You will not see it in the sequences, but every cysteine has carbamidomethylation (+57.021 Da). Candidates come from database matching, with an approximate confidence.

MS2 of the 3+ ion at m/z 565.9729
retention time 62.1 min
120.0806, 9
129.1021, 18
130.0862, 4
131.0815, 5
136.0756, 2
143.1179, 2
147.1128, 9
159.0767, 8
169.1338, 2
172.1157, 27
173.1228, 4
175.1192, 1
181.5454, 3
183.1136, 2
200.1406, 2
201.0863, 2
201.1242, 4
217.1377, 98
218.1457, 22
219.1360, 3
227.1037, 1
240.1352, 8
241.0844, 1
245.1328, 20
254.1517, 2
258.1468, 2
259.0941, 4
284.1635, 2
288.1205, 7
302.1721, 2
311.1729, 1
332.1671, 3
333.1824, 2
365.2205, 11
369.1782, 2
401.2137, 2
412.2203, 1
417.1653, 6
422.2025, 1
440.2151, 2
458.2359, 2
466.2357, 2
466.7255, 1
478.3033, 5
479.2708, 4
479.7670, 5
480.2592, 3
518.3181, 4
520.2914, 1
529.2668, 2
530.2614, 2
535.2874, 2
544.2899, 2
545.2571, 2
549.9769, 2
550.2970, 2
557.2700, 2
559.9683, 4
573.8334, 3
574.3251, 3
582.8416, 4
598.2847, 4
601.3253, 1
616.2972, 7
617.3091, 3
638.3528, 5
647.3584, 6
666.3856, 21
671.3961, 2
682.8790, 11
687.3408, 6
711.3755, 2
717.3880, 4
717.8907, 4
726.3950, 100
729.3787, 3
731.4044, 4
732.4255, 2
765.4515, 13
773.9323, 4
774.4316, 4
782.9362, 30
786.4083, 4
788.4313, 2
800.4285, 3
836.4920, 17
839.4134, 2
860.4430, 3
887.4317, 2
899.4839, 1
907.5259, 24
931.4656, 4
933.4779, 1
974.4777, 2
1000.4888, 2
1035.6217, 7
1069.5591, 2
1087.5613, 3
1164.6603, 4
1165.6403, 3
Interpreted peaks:
  147.1128 y1 +K
  365.2205 y3 +FA
  183.1136 y3²⁺
  478.3033 y4 +L
  666.3856 y6 +TS
  765.4515 y7 +V
  836.4920 y8 +A
  907.5259 y9 +A
  1035.6217 y10 +K
  518.3181 y10²⁺
  1164.6603 y11 +E
  582.8416 y11²⁺
  647.3584 y12²⁺ +E
  682.8790 y13²⁺ +A
  726.3950 y14²⁺ +S
  782.9362 y15²⁺ +L
  245.1328 b2 +ML
  332.1671 b3 +S
  931.4656 b9
  466.2357 b9²⁺
  129.1021 y1-H2O
  130.0862 y1-NH3
  200.1406 y2-H2O
  201.1242 y2-NH3
  573.8334 y11-H2O²⁺
  574.3251 y11-NH3²⁺
  638.3528 y12-H2O²⁺
  717.3880 y14-H2O²⁺
  717.8907 y14-NH3²⁺
  773.9323 y15-H2O²⁺
  774.4316 y15-NH3²⁺
  422.2025 b8-NH3²⁺
  217.1377 a2
  559.9683 parent-H2O³⁺
  131.0815 internal SA-CO
  159.0767 internal SA
  201.0863 internal AE
  240.1352 internal EK-H2O
  241.0844 internal EE-H2O
  258.1468 internal EK
  259.0941 internal EE
  284.1635 internal TSL-H2O
  288.1205 internal SAE
  302.1721 internal TSL
  417.1653 internal SAEE
  120.0806 imm(F)
Call: MLSAEEKAAVTSLFAK
Confidence: 99%
Mods: none
Precursor mass error: +3.3 ppm
Bond coverage: 13 of 15
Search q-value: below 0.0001
Protein: Hemoglobin fetal subunit beta (P02081)
Protein positions: 1-16
Organism: Bos taurus

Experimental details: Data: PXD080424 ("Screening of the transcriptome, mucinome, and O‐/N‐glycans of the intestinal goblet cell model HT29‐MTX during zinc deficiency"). This one is from Homo sapiens. Digestion enzyme: trypsin. The measurements used Orbitrap Eclipse as the mass spectrometer and HCD for fragmentation.